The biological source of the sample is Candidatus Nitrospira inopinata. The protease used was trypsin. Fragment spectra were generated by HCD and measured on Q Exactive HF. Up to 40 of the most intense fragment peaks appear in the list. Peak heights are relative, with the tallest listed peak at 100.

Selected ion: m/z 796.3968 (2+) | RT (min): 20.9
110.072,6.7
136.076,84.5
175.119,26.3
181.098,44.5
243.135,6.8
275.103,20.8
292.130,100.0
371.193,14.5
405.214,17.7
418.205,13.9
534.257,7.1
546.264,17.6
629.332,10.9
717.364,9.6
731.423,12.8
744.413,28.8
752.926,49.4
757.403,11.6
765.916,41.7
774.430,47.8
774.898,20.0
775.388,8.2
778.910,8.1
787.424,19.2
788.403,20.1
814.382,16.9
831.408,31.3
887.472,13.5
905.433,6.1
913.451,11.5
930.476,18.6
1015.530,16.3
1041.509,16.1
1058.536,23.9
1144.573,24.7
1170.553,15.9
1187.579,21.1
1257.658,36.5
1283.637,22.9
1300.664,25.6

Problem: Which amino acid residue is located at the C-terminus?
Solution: R (arginine).

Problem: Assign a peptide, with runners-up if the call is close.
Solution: YQLEQVNK[Carbamyl]QNER
How sure: highly likely, 90%

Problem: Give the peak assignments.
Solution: 136.076 is Y immonium; 175.119 is y1; 243.135 is internal LE; 275.103 is b2-17; 292.130 is b2; 371.193 is internal QLE; 405.214 is b3; 418.205 is y3; 534.257 is b4; 546.264 is y4; 717.364 is y5; 814.382 is y6-17; 831.408 is y6; 913.451 is y7-17; 930.476 is y7; 1041.509 is y8-17; 1058.536 is y8; 1170.553 is y9-17; 1187.579 is y9; 1283.637 is y10-17; 1300.664 is y10